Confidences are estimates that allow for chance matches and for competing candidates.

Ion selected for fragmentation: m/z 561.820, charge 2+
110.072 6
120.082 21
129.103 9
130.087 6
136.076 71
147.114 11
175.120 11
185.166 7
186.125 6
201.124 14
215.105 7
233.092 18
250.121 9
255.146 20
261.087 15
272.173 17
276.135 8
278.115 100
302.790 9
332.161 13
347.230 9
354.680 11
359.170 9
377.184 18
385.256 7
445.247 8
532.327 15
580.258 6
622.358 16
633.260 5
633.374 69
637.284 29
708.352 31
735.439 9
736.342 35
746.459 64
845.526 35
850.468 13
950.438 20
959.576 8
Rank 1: YNVITFLPR (0.99)
Modified residues: none; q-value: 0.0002; Observed mass: 1121.625 Da
Matched peaks: 175.120 [y1]; 272.173 [y2]; 385.256 [y3]; 532.327 [y4]; 633.374 [y5]; 746.459 [y6]; 845.526 [y7]; 959.576 [y8]; 278.115 [b2]; 377.184 [b3]; 255.146 [y2-NH3]; 261.087 [b2-NH3]; 359.170 [b3-H2O]; 250.121 [a2]; 120.082 [imm. F]; 136.076 [imm. Y]
Apparently also in the isolation window: MRYEGVVDIFQTVK (3+), giving 147.114 [y1]; 347.230 [y3]; 580.258 [b4]; 622.358 [y5]; 637.284 [b5]; 735.439 [y6]; 850.468 [y7]

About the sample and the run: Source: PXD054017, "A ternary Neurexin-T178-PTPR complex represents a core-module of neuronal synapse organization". Species listed for the study: Mus musculus and Rattus norvegicus. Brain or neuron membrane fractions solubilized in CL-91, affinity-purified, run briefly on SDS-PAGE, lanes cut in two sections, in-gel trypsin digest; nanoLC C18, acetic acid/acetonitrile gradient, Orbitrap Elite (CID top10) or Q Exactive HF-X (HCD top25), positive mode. Proteins were digested with trypsin. The fragments were produced by HCD.